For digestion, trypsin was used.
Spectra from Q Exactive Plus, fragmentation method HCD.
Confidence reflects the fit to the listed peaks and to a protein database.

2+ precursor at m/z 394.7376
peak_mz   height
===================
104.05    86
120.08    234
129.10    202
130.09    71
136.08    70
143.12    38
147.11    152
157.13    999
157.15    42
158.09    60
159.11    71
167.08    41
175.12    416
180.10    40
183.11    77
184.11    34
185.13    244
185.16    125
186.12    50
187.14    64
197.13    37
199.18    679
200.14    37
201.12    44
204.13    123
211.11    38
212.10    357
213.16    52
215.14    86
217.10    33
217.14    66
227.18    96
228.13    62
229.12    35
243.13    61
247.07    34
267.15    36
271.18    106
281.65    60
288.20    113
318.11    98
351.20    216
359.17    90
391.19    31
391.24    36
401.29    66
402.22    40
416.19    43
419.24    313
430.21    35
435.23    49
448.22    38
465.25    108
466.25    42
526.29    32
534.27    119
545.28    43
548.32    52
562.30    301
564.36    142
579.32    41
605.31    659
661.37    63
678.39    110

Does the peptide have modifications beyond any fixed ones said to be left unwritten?
The answer is no.

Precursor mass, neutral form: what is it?
Using (m/z − 1.00728) × 2, the mass is 787.461 Da.

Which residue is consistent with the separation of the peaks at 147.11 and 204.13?
gap=57.02; residue=glycine (G); residue mass=57.02

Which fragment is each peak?
y1 +K 147.11, y2 +G 204.13, y3 +F 351.20, y4 +N 465.25, y5 +P 562.30, y5(2+) 281.65, b2 +LL 227.18, y1-18 129.10, y1-17 130.09, y2-18 186.12, y4-17 448.22, a2 199.18, int. PNF 359.17, int. PNFG 416.19, immonium F 120.08, y4 M+1 466.25

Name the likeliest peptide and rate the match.
  LLPNFGK (secure)

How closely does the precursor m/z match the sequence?
The calculated value is m/z 394.7369, and the resulting error is +1.8 ppm.

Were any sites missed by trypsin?
Count: 0.

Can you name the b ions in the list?
b2.

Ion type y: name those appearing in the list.
y1, y2, y3, y4 and y5.